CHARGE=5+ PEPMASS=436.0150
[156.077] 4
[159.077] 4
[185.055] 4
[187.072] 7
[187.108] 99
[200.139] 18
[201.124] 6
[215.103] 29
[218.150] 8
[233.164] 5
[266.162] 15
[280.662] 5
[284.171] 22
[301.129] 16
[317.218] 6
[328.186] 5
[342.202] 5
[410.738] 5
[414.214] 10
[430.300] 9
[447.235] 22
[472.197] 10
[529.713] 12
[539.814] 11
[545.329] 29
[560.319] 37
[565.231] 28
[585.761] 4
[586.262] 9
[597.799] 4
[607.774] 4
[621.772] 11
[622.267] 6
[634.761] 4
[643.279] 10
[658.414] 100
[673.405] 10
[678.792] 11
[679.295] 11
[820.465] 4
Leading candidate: ADDGDKHQFDINFLLYHK
Conf.: 0.90
Runners-up: -
Modifications: none | Formula: C99H142N26O30 | Calculated mass: 2175.0385 Da | Cleavages seen: 8 of 17 | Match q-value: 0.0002 | From protein: Uncharacterized protein (PSYICH_LOCUS9059, A0A9P0CU43) | Species: Psylliodes chrysocephalus | Order taken from the database: A1-D2, D3-D10, H17-K18
Peaks accounted for:
284.171 → y2
447.235 → y3
560.319 → y4
280.662 → y4++
673.405 → y5
820.465 → y6
410.738 → y6++
187.072 → b2
565.231 → b10++
621.772 → b11++
678.792 → b12++
266.162 → y2-H2O
159.077 → a2
414.214 → int. LYH
679.295 → b12++ 13C
Looks chimeric with: DVLDIVAK (2+), giving b2 215.103, y2 218.150, y3 317.218, b3 328.186, y4 430.300, y5 545.329, y6 658.414

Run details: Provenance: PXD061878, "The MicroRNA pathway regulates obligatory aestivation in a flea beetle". Source organism: Psylliodes chrysocephalus. Enzymatic digestion was performed using trypsin. How were the spectra acquired? On Q Exactive, using HCD.